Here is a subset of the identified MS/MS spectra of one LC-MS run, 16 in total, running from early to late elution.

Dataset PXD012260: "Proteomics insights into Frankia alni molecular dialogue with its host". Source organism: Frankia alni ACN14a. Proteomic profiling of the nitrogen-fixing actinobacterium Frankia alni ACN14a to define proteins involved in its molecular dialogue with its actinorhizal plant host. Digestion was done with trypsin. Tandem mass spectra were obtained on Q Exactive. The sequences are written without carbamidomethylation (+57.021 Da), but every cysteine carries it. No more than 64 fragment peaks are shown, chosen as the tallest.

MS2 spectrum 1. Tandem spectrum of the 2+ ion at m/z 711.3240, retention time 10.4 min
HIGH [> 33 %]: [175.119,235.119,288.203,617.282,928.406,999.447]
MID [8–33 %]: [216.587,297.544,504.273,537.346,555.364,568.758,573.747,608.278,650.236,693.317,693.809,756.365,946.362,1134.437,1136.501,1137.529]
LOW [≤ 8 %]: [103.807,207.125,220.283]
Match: STPHAGDHDTDLR, probability 0.99
Peaks accounted for: 175.119 -> y1, 207.125 -> int(PH-CO), 235.119 -> int(PH), 288.203 -> y2, 504.273 -> y4, 568.758 -> y10²⁺, 608.278 -> y11-H2O²⁺, 617.282 -> y11²⁺, 756.365 -> y6, 928.406 -> y8, 999.447 -> y9, 1134.437 -> b11, 1136.501 -> y10

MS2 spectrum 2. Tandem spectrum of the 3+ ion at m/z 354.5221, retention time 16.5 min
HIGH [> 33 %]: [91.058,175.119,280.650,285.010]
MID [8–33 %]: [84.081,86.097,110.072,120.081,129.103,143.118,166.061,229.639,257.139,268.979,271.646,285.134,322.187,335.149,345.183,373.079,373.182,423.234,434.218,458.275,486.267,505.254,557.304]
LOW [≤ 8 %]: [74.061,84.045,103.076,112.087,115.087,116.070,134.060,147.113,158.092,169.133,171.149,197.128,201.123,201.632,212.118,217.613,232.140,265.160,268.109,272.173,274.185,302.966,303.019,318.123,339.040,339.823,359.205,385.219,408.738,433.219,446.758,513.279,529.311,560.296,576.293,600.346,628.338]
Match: TRDLAAVCR, probability 0.99
Peaks accounted for: 74.061 -> a1, 86.097 -> immonium L/I, 112.087 -> immonium R-NH3, 158.092 -> y1-NH3, 175.119 -> y1, 217.613 -> y3²⁺, 318.123 -> y2-NH3, 335.149 -> y2, 373.182 -> b3, 385.219 -> int(RDL), 434.218 -> y3, 458.275 -> a4, 486.267 -> b4, 505.254 -> y4, 529.311 -> a5, 557.304 -> b5, 576.293 -> y5, 600.346 -> a6, 628.338 -> b6

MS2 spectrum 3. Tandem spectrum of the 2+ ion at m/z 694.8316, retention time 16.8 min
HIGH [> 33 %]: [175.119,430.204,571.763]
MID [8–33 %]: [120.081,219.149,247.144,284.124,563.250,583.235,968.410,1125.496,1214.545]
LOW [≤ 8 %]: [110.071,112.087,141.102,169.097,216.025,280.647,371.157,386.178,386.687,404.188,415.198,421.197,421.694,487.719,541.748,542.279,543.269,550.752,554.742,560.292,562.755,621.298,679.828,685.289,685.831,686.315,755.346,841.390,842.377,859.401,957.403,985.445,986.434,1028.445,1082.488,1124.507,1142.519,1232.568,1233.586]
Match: FVPADSPDRNDR, probability 0.99
Peaks accounted for: 112.087 -> immonium R-NH3, 120.081 -> immonium F, 141.102 -> int(PA-CO), 169.097 -> int(PA), 175.119 -> y1, 219.149 -> a2, 247.144 -> b2, 284.124 -> int(PAD), 371.157 -> int(PADS), 386.178 -> y3-H2O, 386.687 -> y6²⁺, 404.188 -> y3, 421.197 -> y7-H2O²⁺, 421.694 -> y7-NH3²⁺, 430.204 -> y7²⁺, 487.719 -> y8²⁺, 541.748 -> b10-NH3²⁺, 542.279 -> y4-H2O, 543.269 -> y4-NH3, 560.292 -> y4, 562.755 -> y10-H2O²⁺, 563.250 -> y10-NH3²⁺, 571.763 -> y10²⁺, 583.235 -> int(PADSPD), 621.298 -> y11²⁺, 685.831 -> parent-H2O²⁺, 686.315 -> parent-NH3²⁺, 755.346 -> y6-NH3, 841.390 -> y7-H2O, 842.377 -> y7-NH3, 859.401 -> y7, 957.403 -> y8-NH3, 1028.445 -> y9-NH3, 1082.488 -> b10-NH3, 1124.507 -> y10-H2O, 1125.496 -> y10-NH3, 1142.519 -> y10, 1214.545 -> b11

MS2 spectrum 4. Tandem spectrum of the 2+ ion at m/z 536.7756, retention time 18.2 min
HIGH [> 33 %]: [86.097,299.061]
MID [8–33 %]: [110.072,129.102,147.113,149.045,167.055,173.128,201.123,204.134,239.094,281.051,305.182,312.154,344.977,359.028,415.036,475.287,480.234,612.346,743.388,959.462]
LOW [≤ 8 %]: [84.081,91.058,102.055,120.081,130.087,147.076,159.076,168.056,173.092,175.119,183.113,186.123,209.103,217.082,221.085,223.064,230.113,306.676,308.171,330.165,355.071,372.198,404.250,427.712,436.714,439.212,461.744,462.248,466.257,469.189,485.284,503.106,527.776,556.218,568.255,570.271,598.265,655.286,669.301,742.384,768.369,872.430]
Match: LSEMHAVTGK, probability 0.99
Peaks accounted for: 84.081 -> immonium K-NH3, 86.097 -> immonium L/I, 102.055 -> immonium E, 110.072 -> immonium H, 129.102 -> y1-H2O, 130.087 -> y1-NH3, 147.113 -> y1, 159.076 -> int(TG), 173.128 -> a2, 183.113 -> b2-H2O, 186.123 -> y2-H2O, 201.123 -> b2, 204.134 -> y2, 209.103 -> int(HA), 217.082 -> int(SE), 305.182 -> y3, 306.676 -> y6²⁺, 308.171 -> int(HAV), 312.154 -> b3-H2O, 330.165 -> b3, 372.198 -> y7²⁺, 404.250 -> y4, 427.712 -> y8-H2O²⁺, 436.714 -> y8²⁺, 439.212 -> int(MHAV), 469.189 -> int(EMHA), 475.287 -> y5, 480.234 -> y9²⁺, 527.776 -> parent-H2O²⁺, 570.271 -> a5, 598.265 -> b5, 612.346 -> y6, 669.301 -> b6, 743.388 -> y7, 768.369 -> b7, 872.430 -> y8, 959.462 -> y9

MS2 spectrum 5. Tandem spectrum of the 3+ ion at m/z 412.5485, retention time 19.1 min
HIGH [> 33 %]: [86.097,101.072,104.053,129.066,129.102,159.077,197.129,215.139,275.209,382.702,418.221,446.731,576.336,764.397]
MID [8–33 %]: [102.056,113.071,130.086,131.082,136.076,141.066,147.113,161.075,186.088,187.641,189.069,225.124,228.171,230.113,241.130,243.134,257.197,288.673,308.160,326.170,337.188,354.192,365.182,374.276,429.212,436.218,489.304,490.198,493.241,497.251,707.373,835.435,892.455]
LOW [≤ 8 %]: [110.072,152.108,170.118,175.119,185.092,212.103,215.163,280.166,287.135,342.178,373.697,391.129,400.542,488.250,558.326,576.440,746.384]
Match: ELTGAGMSDVKK, probability 0.99
Peaks accounted for: 86.097 -> immonium L/I, 101.072 -> int(GA-CO), 102.056 -> a1, 104.053 -> immonium M, 129.066 -> int(GA), 129.102 -> y1-H2O, 130.086 -> y1-NH3, 131.082 -> int(TG-CO), 141.066 -> int(TG-H2O), 147.113 -> y1, 159.077 -> int(TG), 161.075 -> int(GM-CO), 186.088 -> int(GAG), 187.641 -> y3²⁺, 189.069 -> int(GM), 212.103 -> int(TGA-H2O), 215.139 -> a2, 225.124 -> b2-H2O, 228.171 -> int(VK), 230.113 -> int(TGA), 243.134 -> b2, 257.197 -> y2-H2O, 275.209 -> y2, 287.135 -> int(TGAG), 288.673 -> y5²⁺, 326.170 -> b3-H2O, 354.192 -> y6²⁺, 373.697 -> y7-H2O²⁺, 374.276 -> y3, 382.702 -> y7²⁺, 391.129 -> int(GMSD), 418.221 -> y8²⁺, 446.731 -> y9²⁺, 488.250 -> y10-H2O²⁺, 489.304 -> y4, 497.251 -> y10²⁺, 558.326 -> y5-H2O, 576.336 -> y5, 707.373 -> y6, 746.384 -> y7-H2O, 764.397 -> y7, 835.435 -> y8, 892.455 -> y9

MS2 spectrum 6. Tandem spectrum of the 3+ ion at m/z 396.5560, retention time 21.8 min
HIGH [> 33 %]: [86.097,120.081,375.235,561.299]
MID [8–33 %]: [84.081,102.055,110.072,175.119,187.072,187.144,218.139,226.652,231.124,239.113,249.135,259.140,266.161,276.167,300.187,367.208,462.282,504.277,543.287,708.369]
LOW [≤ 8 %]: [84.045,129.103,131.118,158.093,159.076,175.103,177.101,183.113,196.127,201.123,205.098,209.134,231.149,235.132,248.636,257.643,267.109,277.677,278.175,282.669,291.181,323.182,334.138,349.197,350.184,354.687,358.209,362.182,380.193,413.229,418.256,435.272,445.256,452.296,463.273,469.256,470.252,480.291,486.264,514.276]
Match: KHTIFGEVTR, probability 0.99
Peaks accounted for: 84.045 -> immonium E-H2O, 84.081 -> immonium K-NH3, 86.097 -> immonium L/I, 102.055 -> immonium E, 110.072 -> immonium H, 120.081 -> immonium F, 158.093 -> y1-NH3, 159.076 -> int(GE-CO), 175.103 -> b3-H2O²⁺, 175.119 -> y1, 177.101 -> int(FG-CO), 183.113 -> int(VT-H2O), 187.072 -> int(GE), 201.123 -> int(VT), 205.098 -> int(FG), 239.113 -> int(HT), 249.135 -> b2-NH3, 259.140 -> y2-NH3, 266.161 -> b2, 276.167 -> y2, 334.138 -> int(FGE), 349.197 -> b3-H2O, 350.184 -> b3-NH3, 354.687 -> y6²⁺, 358.209 -> y3-NH3, 367.208 -> b3, 375.235 -> y3, 452.296 -> a4, 462.282 -> b4-H2O, 480.291 -> b4, 486.264 -> y4-H2O, 504.277 -> y4, 543.287 -> y5-H2O, 561.299 -> y5, 708.369 -> y6

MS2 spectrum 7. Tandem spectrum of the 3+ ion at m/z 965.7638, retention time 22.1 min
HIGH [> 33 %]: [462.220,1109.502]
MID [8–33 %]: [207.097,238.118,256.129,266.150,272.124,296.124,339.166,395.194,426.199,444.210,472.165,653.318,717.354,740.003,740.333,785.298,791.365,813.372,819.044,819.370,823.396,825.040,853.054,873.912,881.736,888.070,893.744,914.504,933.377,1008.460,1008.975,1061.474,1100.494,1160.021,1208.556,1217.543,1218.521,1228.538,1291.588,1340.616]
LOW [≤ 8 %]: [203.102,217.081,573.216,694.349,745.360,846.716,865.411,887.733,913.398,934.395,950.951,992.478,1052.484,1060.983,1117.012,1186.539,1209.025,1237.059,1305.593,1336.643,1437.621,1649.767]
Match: DTPPAEGGGKSPGGPTDKPDTPGDSDPGTTS, probability 0.90
Peaks accounted for: 207.097 -> y2, 217.081 -> b2, 238.118 -> int(GPT-H2O), 256.129 -> int(GPT), 266.150 -> int(PPA), 296.124 -> b3-H2O, 395.194 -> int(PPAE), 444.210 -> y5-H2O, 462.220 -> y5, 472.165 -> int(PGDSD), 653.318 -> b15²⁺, 865.411 -> b19-NH3²⁺, 873.912 -> b19²⁺, 893.744 -> y29³⁺, 933.377 -> y10, 1160.021 -> b25²⁺, 1208.556 -> b14, 1209.025 -> b26-NH3²⁺, 1217.543 -> b26²⁺, 1291.588 -> y28²⁺, 1305.593 -> b15, 1649.767 -> b18

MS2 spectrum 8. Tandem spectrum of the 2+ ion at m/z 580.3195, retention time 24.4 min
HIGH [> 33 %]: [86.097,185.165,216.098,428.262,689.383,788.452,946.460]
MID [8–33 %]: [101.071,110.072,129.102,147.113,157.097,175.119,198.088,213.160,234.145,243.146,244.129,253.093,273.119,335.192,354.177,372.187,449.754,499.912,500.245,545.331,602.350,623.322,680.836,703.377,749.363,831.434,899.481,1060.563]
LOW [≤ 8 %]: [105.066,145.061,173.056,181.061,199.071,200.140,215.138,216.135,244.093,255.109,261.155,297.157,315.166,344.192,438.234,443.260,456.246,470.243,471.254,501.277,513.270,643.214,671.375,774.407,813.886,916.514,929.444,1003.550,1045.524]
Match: VGSQVSGPLTSK, probability 0.99
Peaks accounted for: 86.097 -> immonium L/I, 101.071 -> immonium Q, 129.102 -> a2, 145.061 -> int(GS), 147.113 -> y1, 157.097 -> b2, 198.088 -> int(SQ-H2O), 215.138 -> int(LT), 216.098 -> int(SQ), 216.135 -> a3, 234.145 -> y2, 244.129 -> b3, 255.109 -> int(GSQ-H2O), 273.119 -> int(GSQ), 297.157 -> int(SQV-H2O), 315.166 -> int(SQV), 335.192 -> y3, 344.192 -> a4, 354.177 -> b4-H2O, 372.187 -> b4, 443.260 -> a5, 449.754 -> y9-H2O²⁺, 471.254 -> b5, 545.331 -> y5, 602.350 -> y6, 671.375 -> y7-H2O, 689.383 -> y7, 788.452 -> y8, 899.481 -> y9-NH3, 916.514 -> y9, 1003.550 -> y10, 1060.563 -> y11

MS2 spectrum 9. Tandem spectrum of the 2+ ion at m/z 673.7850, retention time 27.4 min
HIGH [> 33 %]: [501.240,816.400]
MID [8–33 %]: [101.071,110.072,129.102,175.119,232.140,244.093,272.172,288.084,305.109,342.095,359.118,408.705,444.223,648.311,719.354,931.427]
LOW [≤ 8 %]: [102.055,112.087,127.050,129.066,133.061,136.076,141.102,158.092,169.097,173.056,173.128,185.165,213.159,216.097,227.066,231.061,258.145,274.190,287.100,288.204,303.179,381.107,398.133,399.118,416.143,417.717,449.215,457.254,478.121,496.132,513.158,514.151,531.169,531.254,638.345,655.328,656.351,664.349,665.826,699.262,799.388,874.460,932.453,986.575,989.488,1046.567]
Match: GDDQDPAFGPDGR, probability 0.99
Peaks accounted for: 101.071 -> immonium Q, 112.087 -> immonium R-NH3, 141.102 -> int(PA-CO), 158.092 -> y1-NH3, 169.097 -> int(PA), 173.056 -> b2, 175.119 -> y1, 216.097 -> int(DQ-CO), 231.061 -> int(DD), 232.140 -> y2, 244.093 -> int(DQ), 288.084 -> b3, 359.118 -> int(DDQ), 398.133 -> b4-H2O, 399.118 -> b4-NH3, 408.705 -> y8²⁺, 416.143 -> b4, 444.223 -> y4, 501.240 -> y5, 513.158 -> b5-H2O, 531.169 -> b5, 648.311 -> y6, 699.262 -> b7, 719.354 -> y7, 816.400 -> y8, 931.427 -> y9

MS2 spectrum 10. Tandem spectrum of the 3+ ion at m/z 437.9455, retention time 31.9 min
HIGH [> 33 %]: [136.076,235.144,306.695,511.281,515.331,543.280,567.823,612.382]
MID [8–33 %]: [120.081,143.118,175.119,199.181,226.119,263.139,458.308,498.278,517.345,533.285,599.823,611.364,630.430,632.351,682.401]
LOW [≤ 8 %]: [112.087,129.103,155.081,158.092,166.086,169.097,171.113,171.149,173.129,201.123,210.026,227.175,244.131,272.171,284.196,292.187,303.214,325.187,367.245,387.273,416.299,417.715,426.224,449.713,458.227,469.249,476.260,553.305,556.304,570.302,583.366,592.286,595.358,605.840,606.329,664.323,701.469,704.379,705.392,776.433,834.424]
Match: NRLNLALTLKR, probability 0.90
Peaks accounted for: 112.087 -> immonium R-NH3, 158.092 -> y1-NH3, 175.119 -> y1, 303.214 -> y2, 416.299 -> y3, 498.278 -> b4, 517.345 -> y4, 583.366 -> a5, 611.364 -> b5, 630.430 -> y5, 682.401 -> b6, 701.469 -> y6
Another precursor seems to contribute: YVPGAVLR, charge 2, m/z 437.76; its peaks: 263.139 -> b2, 387.273 -> y3, 458.308 -> y4, 515.331 -> y5, 612.382 -> y6

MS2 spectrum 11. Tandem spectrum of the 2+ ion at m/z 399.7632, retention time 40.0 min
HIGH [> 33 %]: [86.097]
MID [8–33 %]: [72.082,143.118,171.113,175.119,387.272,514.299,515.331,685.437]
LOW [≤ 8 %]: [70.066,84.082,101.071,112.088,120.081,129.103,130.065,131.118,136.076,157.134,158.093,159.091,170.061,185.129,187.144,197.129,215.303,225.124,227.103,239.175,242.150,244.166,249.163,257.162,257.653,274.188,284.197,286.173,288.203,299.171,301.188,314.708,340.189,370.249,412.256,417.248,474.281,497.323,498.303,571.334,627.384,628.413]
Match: LGLQIVR, probability 0.98
Peaks accounted for: 72.082 -> immonium V, 86.097 -> immonium L/I, 101.071 -> immonium Q, 112.088 -> immonium R-NH3, 143.118 -> a2, 158.093 -> y1-NH3, 171.113 -> b2, 175.119 -> y1, 242.150 -> int(LQ), 257.162 -> y2-NH3, 274.188 -> y2, 284.197 -> b3, 299.171 -> int(GLQ), 314.708 -> y5²⁺, 370.249 -> y3-NH3, 387.272 -> y3, 412.256 -> b4, 497.323 -> y4-H2O, 498.303 -> y4-NH3, 515.331 -> y4, 628.413 -> y5, 685.437 -> y6

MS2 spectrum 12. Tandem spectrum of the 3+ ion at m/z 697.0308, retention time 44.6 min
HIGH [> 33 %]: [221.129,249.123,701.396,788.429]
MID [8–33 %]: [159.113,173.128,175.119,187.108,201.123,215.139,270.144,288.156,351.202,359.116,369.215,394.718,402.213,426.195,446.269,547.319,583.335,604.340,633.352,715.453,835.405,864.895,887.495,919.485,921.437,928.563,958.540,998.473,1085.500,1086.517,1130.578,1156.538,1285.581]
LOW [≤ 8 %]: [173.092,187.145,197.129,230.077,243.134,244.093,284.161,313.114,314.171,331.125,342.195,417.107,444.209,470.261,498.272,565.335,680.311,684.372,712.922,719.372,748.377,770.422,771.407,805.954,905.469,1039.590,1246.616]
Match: SVTVTLTAADGDAVSPGTTVAR, probability 0.99
Peaks accounted for: 159.113 -> a2, 173.092 -> int(TA), 173.128 -> int(VT-CO), 175.119 -> y1, 187.108 -> b2, 187.145 -> int(TL-CO), 197.129 -> int(TL-H2O), 201.123 -> int(VT), 215.139 -> int(TL), 244.093 -> int(ADG), 270.144 -> b3-H2O, 284.161 -> int(VSP), 288.156 -> b3, 342.195 -> y7-H2O²⁺, 351.202 -> y7²⁺, 369.215 -> b4-H2O, 394.718 -> y8²⁺, 446.269 -> y4, 470.261 -> b5-H2O, 547.319 -> y5, 604.340 -> y6, 684.372 -> y7-NH3, 701.396 -> y7, 770.422 -> y8-H2O, 771.407 -> y8-NH3, 788.429 -> y8, 887.495 -> y9, 958.540 -> y10, 1130.578 -> y12

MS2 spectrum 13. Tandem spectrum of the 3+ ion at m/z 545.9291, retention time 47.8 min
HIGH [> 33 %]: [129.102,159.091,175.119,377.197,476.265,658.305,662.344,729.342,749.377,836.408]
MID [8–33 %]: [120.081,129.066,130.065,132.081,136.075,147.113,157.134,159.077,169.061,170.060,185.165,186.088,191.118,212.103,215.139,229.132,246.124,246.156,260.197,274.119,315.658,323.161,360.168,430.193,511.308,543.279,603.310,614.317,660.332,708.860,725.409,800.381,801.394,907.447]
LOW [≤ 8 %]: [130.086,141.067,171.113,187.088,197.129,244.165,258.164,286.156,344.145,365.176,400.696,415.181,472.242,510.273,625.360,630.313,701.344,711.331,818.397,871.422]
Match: DAKDDLAASSWVMAR, probability 0.98
Peaks accounted for: 159.077 -> a2, 159.091 -> immonium W, 169.061 -> b2-H2O, 175.119 -> y1, 229.132 -> y2-NH3, 246.124 -> int(SW-CO), 246.156 -> y2, 274.119 -> int(SW), 286.156 -> int(WV), 323.161 -> y5-NH3²⁺, 344.145 -> int(DDL), 360.168 -> y3-NH3, 365.176 -> b7²⁺, 377.197 -> y3, 400.696 -> b8²⁺, 415.181 -> int(DDLA), 430.193 -> b4, 472.242 -> int(KDDL), 476.265 -> y4, 630.313 -> a6, 658.305 -> b6, 662.344 -> y5, 701.344 -> a7, 711.331 -> b7-H2O, 729.342 -> b7, 749.377 -> y6, 800.381 -> b8, 818.397 -> y7-H2O, 836.408 -> y7, 907.447 -> y8

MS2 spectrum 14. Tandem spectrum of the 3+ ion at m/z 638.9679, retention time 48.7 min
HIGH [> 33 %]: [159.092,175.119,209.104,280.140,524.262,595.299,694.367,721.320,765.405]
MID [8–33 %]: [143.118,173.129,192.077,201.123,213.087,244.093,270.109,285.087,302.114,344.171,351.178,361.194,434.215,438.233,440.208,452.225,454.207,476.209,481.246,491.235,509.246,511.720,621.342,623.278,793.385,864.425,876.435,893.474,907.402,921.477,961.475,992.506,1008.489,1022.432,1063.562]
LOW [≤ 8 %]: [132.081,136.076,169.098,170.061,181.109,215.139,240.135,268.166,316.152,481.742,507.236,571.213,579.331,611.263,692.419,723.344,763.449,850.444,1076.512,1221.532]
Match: AHAATGPDWDQAVAYWR, probability 0.99
Peaks accounted for: 136.076 -> immonium Y, 159.092 -> immonium W, 175.119 -> y1, 181.109 -> a2, 209.104 -> b2, 213.087 -> int(PD), 244.093 -> int(DQ), 270.109 -> int(GPD), 280.140 -> b3, 302.114 -> int(DW), 344.171 -> y2-NH3, 351.178 -> b4, 361.194 -> y2, 434.215 -> b5-H2O, 452.225 -> b5, 454.207 -> b9²⁺, 491.235 -> b6-H2O, 507.236 -> y3-NH3, 509.246 -> b6, 511.720 -> b10²⁺, 524.262 -> y3, 595.299 -> y4, 611.263 -> b12²⁺, 694.367 -> y5, 721.320 -> b8, 765.405 -> y6, 876.435 -> y7-NH3, 907.402 -> b9, 1008.489 -> y8, 1022.432 -> b10, 1221.532 -> b12

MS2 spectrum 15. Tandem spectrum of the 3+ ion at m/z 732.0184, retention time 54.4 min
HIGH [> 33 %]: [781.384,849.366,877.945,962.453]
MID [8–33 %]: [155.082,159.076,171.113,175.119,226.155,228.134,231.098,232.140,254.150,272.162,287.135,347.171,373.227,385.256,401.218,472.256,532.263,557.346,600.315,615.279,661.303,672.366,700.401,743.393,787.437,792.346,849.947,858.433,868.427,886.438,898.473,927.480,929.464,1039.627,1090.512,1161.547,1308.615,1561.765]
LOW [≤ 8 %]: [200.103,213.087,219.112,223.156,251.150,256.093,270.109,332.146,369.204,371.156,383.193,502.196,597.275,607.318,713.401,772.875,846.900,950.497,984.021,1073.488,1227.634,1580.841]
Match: IGTETMPGVFAQIGMEYGHR, probability 0.99
Peaks accounted for: 155.082 -> int(PG), 171.113 -> b2, 175.119 -> y1, 200.103 -> int(AQ), 213.087 -> int(TE-H2O), 219.112 -> int(FA), 231.098 -> int(TE), 254.150 -> b3-H2O, 272.162 -> b3, 332.146 -> int(TET), 347.171 -> int(FAQ), 383.193 -> b4-H2O, 401.218 -> int(PGVF), 472.256 -> int(PGVFA), 532.263 -> y4, 600.315 -> int(PGVFAQ), 615.279 -> b6-H2O, 661.303 -> y5, 772.875 -> y14-NH3²⁺, 781.384 -> y14²⁺, 792.346 -> y6, 846.900 -> y15²⁺, 849.366 -> y7, 868.427 -> b9-H2O, 886.438 -> b9, 962.453 -> y8, 1073.488 -> y9-NH3, 1090.512 -> y9, 1161.547 -> y10, 1308.615 -> y11, 1561.765 -> y14
Another precursor seems to contribute: SAQLPPGGGQIFIADADAPTLR, charge 3, m/z 732.39; its peaks: 159.076 -> b2, 287.135 -> b3, 672.366 -> y6, 858.433 -> y8, 929.464 -> y9

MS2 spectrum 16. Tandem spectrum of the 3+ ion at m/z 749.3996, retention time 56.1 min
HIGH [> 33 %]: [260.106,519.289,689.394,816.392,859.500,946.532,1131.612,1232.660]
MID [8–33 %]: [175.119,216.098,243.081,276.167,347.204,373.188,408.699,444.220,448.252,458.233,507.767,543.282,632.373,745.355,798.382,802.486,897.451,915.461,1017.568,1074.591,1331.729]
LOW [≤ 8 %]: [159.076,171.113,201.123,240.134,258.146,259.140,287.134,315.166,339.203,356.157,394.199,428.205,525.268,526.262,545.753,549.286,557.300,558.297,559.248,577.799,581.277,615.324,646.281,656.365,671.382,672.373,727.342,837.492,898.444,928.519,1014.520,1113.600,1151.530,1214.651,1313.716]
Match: MQIADSVAVVTGGASGLGLATATR, probability 0.99
Peaks accounted for: 159.076 -> int(TG), 171.113 -> int(VA), 175.119 -> y1, 201.123 -> int(VT), 216.098 -> int(TGG), 240.134 -> int(SVA-H2O), 243.081 -> b2-NH3, 258.146 -> int(SVA), 259.140 -> y2-NH3, 260.106 -> b2, 276.167 -> y2, 287.134 -> int(TGGA), 315.166 -> int(VTGG), 347.204 -> y3, 373.188 -> b3, 448.252 -> y4, 519.289 -> y5, 557.300 -> y13-H2O²⁺, 632.373 -> y6, 646.281 -> b6, 671.382 -> y7-H2O, 672.373 -> y7-NH3, 689.394 -> y7, 727.342 -> b7-H2O, 745.355 -> b7, 798.382 -> b8-H2O, 802.486 -> y8, 816.392 -> b8, 859.500 -> y9, 897.451 -> b9-H2O, 915.461 -> b9, 928.519 -> y10-H2O, 946.532 -> y10, 1014.520 -> b10, 1017.568 -> y11, 1074.591 -> y12, 1113.600 -> y13-H2O, 1131.612 -> y13, 1214.651 -> y14-H2O, 1232.660 -> y14, 1313.716 -> y15-H2O, 1331.729 -> y15